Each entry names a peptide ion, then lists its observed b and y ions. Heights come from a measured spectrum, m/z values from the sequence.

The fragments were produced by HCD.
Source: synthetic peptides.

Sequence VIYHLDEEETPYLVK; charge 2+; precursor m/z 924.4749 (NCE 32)
619.381 | 100 = y5; 246.181 | 93 = y2
513.282 | 91 = b4; 736.867 | 89 = y12++
147.113 | 82 = y1; 213.160 | 69 = b2
1222.584 | 69 = y10; 1335.668 | 65 = y11
1229.568 | 51 = b10; 359.265 | 46 = y3
626.366 | 45 = b5; 818.399 | 44 = y13++
1128.521 | 34 = b9; 720.429 | 29 = y6
741.393 | 27 = b6; 1489.685 | 26 = b12
999.478 | 25 = b8; 1107.557 | 22 = y9
870.436 | 21 = b7; 615.288 | 18 = b10++
1472.727 | 18 = y12; 849.472 | 14 = y7
978.514 | 13 = y8; 663.814 | 11 = b11++
522.329 | 10 = y4; 376.223 | 9 = b3
1602.769 | 9 = b13; 1635.790 | 9 = y13
1326.621 | 7 = b11; 564.764 | 6 = b9++
874.941 | 6 = y14++; 745.346 | 4 = b12++
801.888 | 3 = b13++; 1701.837 | 3 = b14
500.243 | 2 = b8++

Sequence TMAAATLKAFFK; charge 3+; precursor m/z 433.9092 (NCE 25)
534.316 | 100 = y10++; 599.836 | 18 = y11++
498.797 | 17 = y9++; 463.279 | 13 = y8++
233.095 | 10 = b2; 854.513 | 6 = y7
925.551 | 6 = y8; 147.113 | 5 = y1
512.287 | 5 = y4; 640.382 | 5 = y5
753.466 | 5 = y6; 427.760 | 4 = y7++
294.181 | 3 = y2; 996.588 | 2 = y9
304.133 | 1 = b3; 441.250 | 1 = y3

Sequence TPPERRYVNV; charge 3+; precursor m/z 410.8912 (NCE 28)
516.783 | 100 = y8++; 565.309 | 47 = y9++
557.294 | 12 = b9++; 403.735 | 5 = y6++
199.108 | 4 = b2; 118.086 | 2 = y1
468.257 | 2 = y7++

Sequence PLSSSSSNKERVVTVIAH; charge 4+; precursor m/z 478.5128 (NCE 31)
156.077 | 100 = y1; 567.636 | 25 = y16+++
227.114 | 13 = y2; 605.330 | 12 = y17+++
211.144 | 7 = b2; 538.625 | 7 = y15+++
763.918 | 6 = y14++; 340.198 | 4 = y3
512.301 | 4 = y9++; 540.314 | 4 = y5
576.348 | 4 = y10++; 676.886 | 4 = y12++
720.402 | 4 = y13++; 786.423 | 4 = b15++
807.434 | 4 = y15++; 850.950 | 4 = y16++
509.614 | 3 = y14+++; 298.176 | 2 = b3
480.604 | 2 = y13+++; 587.297 | 2 = b11++
633.370 | 2 = y11++; 686.365 | 2 = b13++
736.889 | 2 = b14++; 385.208 | 1 = b4
439.266 | 1 = y4

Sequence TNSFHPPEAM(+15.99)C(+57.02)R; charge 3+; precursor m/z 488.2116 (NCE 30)
876.370 | 100 = y7; 438.689 | 70 = y7++
624.268 | 40 = y10++; 507.218 | 27 = y8++
681.290 | 26 = y11++; 779.317 | 20 = y6
216.098 | 19 = b2; 553.222 | 13 = y4
390.162 | 12 = y6++; 482.185 | 7 = y3
580.752 | 7 = y9++; 682.265 | 6 = y5
335.150 | 5 = y2; 277.115 | 3 = y4++
175.119 | 2 = y1; 303.130 | 1 = b3
341.636 | 1 = y5++